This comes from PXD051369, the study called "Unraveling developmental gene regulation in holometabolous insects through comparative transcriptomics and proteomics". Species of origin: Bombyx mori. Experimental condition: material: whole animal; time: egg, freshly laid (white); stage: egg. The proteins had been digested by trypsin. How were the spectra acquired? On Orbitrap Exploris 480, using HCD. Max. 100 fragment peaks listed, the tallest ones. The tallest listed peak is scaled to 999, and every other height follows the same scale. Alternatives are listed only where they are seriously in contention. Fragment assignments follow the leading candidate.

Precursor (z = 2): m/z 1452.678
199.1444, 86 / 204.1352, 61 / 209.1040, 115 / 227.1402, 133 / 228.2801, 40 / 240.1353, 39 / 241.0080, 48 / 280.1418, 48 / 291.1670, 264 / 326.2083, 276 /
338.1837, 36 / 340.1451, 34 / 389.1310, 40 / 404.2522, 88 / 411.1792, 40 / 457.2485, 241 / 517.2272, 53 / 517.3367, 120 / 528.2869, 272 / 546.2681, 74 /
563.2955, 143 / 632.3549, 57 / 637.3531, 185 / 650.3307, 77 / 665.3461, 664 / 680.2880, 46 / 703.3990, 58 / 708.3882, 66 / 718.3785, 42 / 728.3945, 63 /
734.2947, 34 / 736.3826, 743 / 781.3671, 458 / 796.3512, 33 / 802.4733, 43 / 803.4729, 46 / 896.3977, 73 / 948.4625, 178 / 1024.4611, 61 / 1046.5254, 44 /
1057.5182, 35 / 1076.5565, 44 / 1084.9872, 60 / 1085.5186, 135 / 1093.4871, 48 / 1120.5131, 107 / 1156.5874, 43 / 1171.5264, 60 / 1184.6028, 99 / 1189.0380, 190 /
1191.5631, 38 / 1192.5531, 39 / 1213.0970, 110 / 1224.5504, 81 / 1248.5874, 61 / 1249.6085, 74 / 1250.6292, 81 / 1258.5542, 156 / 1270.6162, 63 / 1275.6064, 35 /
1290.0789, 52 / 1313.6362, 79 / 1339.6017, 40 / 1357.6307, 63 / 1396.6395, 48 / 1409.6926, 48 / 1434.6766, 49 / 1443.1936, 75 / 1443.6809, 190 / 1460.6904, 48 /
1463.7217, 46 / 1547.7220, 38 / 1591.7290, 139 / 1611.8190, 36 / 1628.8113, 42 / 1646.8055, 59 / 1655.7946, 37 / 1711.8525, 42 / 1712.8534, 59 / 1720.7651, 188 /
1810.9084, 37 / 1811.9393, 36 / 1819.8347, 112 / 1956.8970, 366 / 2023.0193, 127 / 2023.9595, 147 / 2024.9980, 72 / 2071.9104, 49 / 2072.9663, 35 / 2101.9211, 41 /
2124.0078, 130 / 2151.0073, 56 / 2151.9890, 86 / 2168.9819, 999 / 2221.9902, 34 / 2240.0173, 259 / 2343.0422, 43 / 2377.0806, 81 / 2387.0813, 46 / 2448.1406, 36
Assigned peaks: 338.1837 (y2), 563.2955 (y4), 650.3307 (y5), 781.3671 (y6), 896.3977 (y7), 1024.4611 (y8), 1171.5264 (y9), 1258.5542 (y10), 1357.6307 (y11), 1591.7290 (y13), 1720.7651 (y14), 1819.8347 (y15), 1956.8970 (y16), 2071.9104 (y17), 2168.9819 (y18), 1084.9872 (y18++), 2240.0173 (y19), 1120.5131 (y19++), 2377.0806 (y20), 1189.0380 (y20++), 2448.1406 (y21), 1224.5504 (y21++), 1290.0789 (y22++), 1339.6017 (y23++), 227.1402 (b2), 326.2083 (b3), 457.2485 (b4), 528.2869 (b5), 665.3461 (b6), 736.3826 (b7), 948.4625 (b9), 1085.5186 (b10), 1184.6028 (b11), 1313.6362 (b12), 1460.6904 (b13), 1547.7220 (b14), 1646.8055 (b15), 2124.0078 (b19), 546.2681 (y4-NH3), 2221.9902 (y19-H2O), 718.3785 (b7-H2O), 1628.8113 (b15-H2O), 199.1444 (a2), 637.3531 (a6), 708.3882 (a7), 1443.6809 (p-H2O++), 209.1040 (AH internal), 280.1418 (AHA internal), 340.1451 (MAH internal), 411.1792 (MAHA internal)
Sequences that fit:
1. [Acetyl]-AIVMAHAPDHVEFSVSFQDMSPQYR: 0.90
Formula: C129H190N34O39S2
Explained intensity: 72%
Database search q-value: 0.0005
Neutral mass: 2903.341 Da
Stretches of unproven order: A1-I2, P22-Q23, Y24-R25